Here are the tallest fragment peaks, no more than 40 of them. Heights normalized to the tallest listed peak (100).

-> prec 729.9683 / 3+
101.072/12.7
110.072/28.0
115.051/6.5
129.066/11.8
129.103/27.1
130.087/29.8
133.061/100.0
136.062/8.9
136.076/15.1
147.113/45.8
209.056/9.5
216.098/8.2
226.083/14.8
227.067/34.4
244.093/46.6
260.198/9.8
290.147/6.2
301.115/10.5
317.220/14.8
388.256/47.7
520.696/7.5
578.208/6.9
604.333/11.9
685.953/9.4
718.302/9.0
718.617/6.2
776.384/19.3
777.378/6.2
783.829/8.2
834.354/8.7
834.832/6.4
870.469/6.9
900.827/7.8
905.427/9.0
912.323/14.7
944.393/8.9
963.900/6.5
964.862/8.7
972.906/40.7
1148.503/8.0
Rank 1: no reliable match
Precursor neutral mass: 2186.883 Da

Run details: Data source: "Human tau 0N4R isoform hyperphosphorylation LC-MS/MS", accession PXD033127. The analysed material came from Homo sapiens. Recorded for this sample: material: recombinant tau 0N4R protein; genotype: wild type tau; treatment: PKA then GSK-3beta phosphorylation. Digestion was done with trypsin. MS/MS acquired on Q Exactive.